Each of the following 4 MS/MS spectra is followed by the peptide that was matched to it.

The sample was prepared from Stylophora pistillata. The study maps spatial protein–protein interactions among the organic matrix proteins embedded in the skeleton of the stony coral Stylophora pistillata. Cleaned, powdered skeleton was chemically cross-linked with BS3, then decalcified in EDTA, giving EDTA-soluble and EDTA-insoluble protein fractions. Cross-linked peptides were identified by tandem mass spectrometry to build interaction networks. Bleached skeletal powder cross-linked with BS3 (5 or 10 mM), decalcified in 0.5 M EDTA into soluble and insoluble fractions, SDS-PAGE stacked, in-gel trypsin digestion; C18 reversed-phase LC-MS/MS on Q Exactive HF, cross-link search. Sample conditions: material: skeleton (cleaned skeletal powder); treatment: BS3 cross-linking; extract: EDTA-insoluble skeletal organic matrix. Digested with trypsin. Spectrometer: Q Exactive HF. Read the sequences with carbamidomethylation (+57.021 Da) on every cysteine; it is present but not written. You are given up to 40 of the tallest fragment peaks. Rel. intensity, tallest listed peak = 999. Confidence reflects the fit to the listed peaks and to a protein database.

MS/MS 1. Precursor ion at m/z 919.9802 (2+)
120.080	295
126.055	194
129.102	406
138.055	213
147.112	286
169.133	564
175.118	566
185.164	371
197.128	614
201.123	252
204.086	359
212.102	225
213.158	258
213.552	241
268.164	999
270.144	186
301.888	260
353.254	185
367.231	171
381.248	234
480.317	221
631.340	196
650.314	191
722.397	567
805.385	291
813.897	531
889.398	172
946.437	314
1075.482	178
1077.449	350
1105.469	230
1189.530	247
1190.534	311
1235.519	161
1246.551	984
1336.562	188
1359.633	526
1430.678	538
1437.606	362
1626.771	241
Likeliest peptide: VIPVALGNEAN(+0.98)ENELQK - 0.90
Share of listed intensity explained: 52%
Cleavages seen: 9 of 16
Peak labels: 129.102 (y1-H2O); 147.112 (y1); 185.164 (a2); 213.158 (b2); 268.164 (internal PVA); 381.248 (internal IPVA); 480.317 (b5); 631.340 (y5); 805.385 (y15-NH3 2+); 813.897 (y15 2+); 946.437 (y8); 1075.482 (y9); 1189.530 (y10); 1190.534 (y10 13C); 1246.551 (y11); 1359.633 (y12); 1430.678 (y13); 1626.771 (y15)

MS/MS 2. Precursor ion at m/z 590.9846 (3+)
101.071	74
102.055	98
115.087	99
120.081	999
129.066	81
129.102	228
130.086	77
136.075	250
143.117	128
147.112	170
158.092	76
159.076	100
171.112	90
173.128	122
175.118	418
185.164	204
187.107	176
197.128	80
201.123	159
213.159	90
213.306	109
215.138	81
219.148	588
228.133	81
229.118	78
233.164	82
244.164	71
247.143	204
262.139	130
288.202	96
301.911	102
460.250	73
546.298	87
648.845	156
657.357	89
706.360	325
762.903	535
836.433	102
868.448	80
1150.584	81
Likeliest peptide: VFIDSLRAPN(+0.98)GGPAIDK - 0.90
Share of listed intensity explained: 58%
Cleavages seen: 7 of 16
Peak labels: 120.081 (Imm-F); 129.102 (y1-H2O); 130.086 (y1-NH3); 147.112 (y1); 173.128 (internal SL-CO); 201.123 (internal SL); 219.148 (a2); 229.118 (internal ID); 247.143 (b2); 262.139 (y2); 648.845 (y13 2+); 657.357 (y7); 706.360 (y14 2+); 762.903 (y15 2+); 836.433 (y16 2+)

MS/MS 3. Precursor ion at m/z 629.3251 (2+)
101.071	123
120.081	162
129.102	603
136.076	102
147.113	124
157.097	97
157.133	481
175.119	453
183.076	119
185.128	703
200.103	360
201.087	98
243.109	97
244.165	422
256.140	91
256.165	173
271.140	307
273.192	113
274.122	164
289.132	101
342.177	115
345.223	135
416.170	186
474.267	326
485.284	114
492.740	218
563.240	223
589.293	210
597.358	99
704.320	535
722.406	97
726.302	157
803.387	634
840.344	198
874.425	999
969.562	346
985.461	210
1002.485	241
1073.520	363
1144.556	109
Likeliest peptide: LAAQAVDN(+0.98)EGIR - 0.99
Share of listed intensity explained: 64%
Cleavages seen: 10 of 11
Peak labels: 101.071 (Imm-Q); 157.133 (a2); 175.119 (y1); 185.128 (b2); 200.103 (internal AQ); 256.165 (b3); 271.140 (internal AAQ); 342.177 (internal AAQA); 345.223 (y3); 474.267 (y4); 492.740 (y9-H2O 2+); 589.293 (y5); 704.320 (y6); 803.387 (y7); 874.425 (y8); 985.461 (y9-NH3); 1002.485 (y9); 1073.520 (y10); 1144.556 (y11)

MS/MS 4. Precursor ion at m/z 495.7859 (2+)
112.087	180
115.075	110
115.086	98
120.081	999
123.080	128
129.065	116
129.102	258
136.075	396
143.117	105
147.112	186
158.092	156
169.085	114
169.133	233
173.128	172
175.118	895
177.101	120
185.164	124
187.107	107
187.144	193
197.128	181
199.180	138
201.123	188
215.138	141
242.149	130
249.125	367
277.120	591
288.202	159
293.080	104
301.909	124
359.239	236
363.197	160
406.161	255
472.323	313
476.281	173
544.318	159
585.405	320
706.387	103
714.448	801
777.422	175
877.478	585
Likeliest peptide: LM(+31.99)ELIIAR - 0.90
Share of listed intensity explained: 48%
Cleavages seen: 6 of 7
Peak labels: 112.087 (Imm-R-NH3); 158.092 (y1-NH3); 175.118 (y1); 249.125 (a2); 277.120 (b2); 293.080 (internal M(+31.99)E); 359.239 (y3); 406.161 (b3); 472.323 (y4); 585.405 (y5); 714.448 (y6); 877.478 (y7)